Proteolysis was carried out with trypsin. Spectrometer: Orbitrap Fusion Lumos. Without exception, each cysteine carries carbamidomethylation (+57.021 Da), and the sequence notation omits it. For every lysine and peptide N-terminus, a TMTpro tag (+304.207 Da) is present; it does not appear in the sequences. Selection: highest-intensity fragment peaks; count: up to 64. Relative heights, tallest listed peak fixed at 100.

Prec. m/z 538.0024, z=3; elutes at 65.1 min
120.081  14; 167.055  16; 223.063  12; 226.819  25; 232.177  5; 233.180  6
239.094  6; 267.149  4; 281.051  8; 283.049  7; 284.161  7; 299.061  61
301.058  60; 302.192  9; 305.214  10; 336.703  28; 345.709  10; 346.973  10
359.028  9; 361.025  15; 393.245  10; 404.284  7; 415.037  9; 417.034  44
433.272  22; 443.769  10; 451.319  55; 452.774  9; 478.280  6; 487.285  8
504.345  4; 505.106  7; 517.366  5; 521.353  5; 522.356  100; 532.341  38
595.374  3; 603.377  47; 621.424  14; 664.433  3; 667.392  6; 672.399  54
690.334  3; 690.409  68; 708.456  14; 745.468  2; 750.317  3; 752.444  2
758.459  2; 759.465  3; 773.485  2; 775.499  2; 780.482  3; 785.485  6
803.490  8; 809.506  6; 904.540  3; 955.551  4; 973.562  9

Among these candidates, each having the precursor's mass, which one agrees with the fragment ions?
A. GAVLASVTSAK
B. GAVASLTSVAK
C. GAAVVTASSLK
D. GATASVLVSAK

Which one? B, GAVASLTSVAK. Matched ions (b and y): 6 for A, 11 for B, 5 for C and 5 for D.

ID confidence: 0.99
Annotated peaks:
451.319: y1
522.356: y2
621.424: y3
708.456: y4
809.506: y5
433.272: b2
532.341: b3
603.377: b4
690.409: b5
803.490: b6
904.540: b7
672.399: b5-H2O
785.485: b6-H2O
973.562: b8-H2O
504.345: a3
775.499: a6
305.214: intact tag